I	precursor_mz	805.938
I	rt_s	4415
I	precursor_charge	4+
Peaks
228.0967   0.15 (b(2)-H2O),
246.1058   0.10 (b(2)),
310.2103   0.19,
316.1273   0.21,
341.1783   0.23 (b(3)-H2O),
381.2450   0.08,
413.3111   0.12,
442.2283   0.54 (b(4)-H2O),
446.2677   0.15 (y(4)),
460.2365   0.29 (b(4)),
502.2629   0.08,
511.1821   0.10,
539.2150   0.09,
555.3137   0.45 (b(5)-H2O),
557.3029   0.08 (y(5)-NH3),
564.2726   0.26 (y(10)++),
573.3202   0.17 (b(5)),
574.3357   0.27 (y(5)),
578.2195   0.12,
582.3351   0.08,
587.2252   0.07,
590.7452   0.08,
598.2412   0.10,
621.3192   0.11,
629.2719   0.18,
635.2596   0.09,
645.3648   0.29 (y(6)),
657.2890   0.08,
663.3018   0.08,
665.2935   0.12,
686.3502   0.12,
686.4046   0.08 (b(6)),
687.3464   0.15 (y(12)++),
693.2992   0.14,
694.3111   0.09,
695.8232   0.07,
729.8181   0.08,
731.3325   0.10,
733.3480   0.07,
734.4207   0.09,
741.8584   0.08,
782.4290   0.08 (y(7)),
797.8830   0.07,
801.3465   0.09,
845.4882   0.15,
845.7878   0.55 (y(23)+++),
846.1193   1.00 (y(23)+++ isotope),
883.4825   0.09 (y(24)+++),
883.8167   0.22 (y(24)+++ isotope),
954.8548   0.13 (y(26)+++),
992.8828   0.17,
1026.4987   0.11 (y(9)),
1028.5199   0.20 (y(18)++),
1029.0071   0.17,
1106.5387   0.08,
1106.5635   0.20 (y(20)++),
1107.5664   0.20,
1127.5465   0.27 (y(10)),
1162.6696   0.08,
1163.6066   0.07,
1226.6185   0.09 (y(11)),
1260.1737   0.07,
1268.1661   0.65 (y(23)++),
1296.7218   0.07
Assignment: (cam)-STLTLIPLLGVHEVVFAFVTDEHAQGTLR
Confidence in the match: 0.75
Observed mass: 3219.723 Da

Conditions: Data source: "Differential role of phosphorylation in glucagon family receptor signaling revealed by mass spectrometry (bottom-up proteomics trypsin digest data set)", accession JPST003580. The sample was taken from Homo sapiens. Recorded for this sample: strain: FreeStyle 293-F; material: cells; treatment: glucagon (1-29); dose: 1 µM; time: 10 min. Digestion: trypsin.